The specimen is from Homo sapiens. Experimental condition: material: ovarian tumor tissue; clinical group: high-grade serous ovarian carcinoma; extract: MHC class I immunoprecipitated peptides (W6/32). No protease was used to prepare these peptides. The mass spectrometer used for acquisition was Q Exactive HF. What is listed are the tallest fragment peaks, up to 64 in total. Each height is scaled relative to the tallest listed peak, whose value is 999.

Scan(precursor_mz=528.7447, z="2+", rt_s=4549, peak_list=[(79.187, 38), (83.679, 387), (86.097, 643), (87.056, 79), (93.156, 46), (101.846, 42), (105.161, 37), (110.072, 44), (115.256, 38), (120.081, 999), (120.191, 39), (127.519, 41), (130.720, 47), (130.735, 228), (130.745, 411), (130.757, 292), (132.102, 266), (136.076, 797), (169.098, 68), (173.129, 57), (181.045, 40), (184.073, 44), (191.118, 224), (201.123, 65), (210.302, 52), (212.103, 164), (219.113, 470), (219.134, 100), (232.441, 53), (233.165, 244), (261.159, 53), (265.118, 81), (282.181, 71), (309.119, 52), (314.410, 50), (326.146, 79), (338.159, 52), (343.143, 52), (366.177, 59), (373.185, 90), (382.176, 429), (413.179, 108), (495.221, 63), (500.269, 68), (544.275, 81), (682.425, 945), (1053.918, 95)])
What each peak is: y1 at 132.102; y2 at 219.134; y5 at 544.275; b2 at 219.113; b3 at 382.176; y2-H2O at 201.123; a2 at 191.118; internal PN at 212.103; internal PNN at 326.146; internal MPN at 343.143; internal PNNS at 413.179; imm. L/I at 86.097; imm. N at 87.056; imm. F at 120.081; imm. Y at 136.076
Likeliest peptide: FAYMPNNSL
Certainty: firm, 99%
Calculated monoisotopic mass: 1055.4746 Da | Precursor mass error: +0.2 ppm | Intensity explained: 54% | Cleavages seen: 5 of 8 | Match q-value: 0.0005 | Protein: Transmembrane protein 214 (TMEM214, Q6NUQ4) | Neutral mass: 1055.475 Da